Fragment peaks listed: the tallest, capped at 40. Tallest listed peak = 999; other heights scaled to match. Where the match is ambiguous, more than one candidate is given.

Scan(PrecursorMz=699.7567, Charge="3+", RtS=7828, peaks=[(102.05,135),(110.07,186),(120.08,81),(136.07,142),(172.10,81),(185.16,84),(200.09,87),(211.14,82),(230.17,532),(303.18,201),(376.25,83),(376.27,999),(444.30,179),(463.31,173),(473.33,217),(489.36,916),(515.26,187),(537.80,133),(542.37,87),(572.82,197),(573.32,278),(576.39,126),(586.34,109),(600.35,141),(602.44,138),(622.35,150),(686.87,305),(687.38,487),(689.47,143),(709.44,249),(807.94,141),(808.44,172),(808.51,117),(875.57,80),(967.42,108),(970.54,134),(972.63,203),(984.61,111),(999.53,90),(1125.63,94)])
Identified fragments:
376.27	y1
463.31	y2
576.39	y3
689.47	y4
875.57	y6
972.63	y7
444.30	b2
709.44	b5
808.51	b6
1125.63	b9
102.05	imm. E
230.17	tag ion
Rank 1: [+229.1629]-TLPPAVSTEPSVILSK[+229.1629] [high]
Precursor error: -0.8 ppm; Taxon: Felis catus; Order taken from the database: T1-L2, P3-A5, S7-E9, S11-V12

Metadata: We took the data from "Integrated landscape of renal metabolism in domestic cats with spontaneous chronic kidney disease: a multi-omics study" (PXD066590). Organism of origin: Felis catus. Conditions of this sample: material: kidney cortex. Proteolysis was carried out with trypsin. Data were collected on Orbitrap Fusion Lumos.